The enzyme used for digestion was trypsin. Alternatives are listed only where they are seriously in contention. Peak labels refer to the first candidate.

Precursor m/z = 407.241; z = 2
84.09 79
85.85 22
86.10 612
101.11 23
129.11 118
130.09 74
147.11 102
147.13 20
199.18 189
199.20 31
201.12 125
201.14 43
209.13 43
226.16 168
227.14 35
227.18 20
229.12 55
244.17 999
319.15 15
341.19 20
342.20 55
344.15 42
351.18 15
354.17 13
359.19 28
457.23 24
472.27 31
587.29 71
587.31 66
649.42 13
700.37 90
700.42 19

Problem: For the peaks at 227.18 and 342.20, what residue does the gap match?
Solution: A gap of 115.02 fits aspartate (D), residue mass 115.03.

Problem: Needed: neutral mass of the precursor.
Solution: Using (m/z − 1.00728) × 2, the mass is 812.467 Da.

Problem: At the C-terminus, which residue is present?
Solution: Lysine, symbol K.

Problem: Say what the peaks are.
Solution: 147.11 y1, 244.17 y2, 359.19 y3, 472.27 y4, 587.31 y5, 227.18 b2, 342.20 b3, 227.14 y2-NH3, 341.19 y3-H2O, 199.18 a2, 344.15 internal-DID, 457.23 internal-IDID, 86.10 immonium L/I

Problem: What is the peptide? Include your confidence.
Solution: IIDIDPK
Confidence in the match: 99%
Close rivals: none in contention

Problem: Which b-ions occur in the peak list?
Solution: b2 and b3.

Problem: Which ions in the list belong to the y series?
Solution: y1, y2, y3, y4 and y5.

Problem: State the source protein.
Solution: Small ribosomal subunit protein bS1 (rpsA, P56008, Helicobacter pylori), residues 344 to 350.